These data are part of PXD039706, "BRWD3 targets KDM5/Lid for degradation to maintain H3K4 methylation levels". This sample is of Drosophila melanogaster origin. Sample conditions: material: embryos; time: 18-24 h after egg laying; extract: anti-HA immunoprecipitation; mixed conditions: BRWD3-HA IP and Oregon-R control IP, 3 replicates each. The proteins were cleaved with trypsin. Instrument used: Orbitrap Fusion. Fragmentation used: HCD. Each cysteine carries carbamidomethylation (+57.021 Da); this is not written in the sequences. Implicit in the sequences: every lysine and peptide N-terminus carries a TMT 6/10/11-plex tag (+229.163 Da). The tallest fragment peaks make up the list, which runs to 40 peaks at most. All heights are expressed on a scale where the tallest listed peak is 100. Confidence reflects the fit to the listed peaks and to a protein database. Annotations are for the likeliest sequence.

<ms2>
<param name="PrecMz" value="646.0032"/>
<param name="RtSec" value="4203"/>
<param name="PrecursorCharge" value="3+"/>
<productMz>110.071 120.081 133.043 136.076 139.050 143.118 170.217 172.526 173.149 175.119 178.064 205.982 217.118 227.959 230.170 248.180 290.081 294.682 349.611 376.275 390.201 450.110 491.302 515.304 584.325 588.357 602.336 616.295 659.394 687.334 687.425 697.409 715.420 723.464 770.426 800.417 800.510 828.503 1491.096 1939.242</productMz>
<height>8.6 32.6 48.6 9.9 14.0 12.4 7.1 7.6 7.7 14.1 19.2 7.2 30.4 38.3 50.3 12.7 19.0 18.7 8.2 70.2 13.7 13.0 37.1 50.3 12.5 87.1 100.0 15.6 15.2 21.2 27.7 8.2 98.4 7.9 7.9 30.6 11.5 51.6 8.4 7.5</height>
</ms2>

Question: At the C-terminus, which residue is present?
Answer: Lysine, K.

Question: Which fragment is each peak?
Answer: 376.275 [y1], 491.302 [y2], 588.357 [y3], 294.682 [y3++], 659.394 [y4], 515.304 [b3], 602.336 [b4], 715.420 [b5], 828.503 [b6], 770.426 [y5-H2O], 584.325 [b4-H2O], 697.409 [b5-H2O], 687.425 [a5], 800.510 [a6], 290.081 [int CE], 450.110 [int CCE], 133.043 [immonium C(cam)], 230.170 [intact tag]

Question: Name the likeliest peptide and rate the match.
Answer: GLDSILCCEAPDK
Assignment confidence: almost certain

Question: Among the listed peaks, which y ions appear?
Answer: y1, y2, y3 and y4.

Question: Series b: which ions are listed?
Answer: b3, b4, b5 and b6.

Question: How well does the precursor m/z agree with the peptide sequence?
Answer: The calculated m/z equals 646.0022; accordingly, the error equals +1.6 ppm.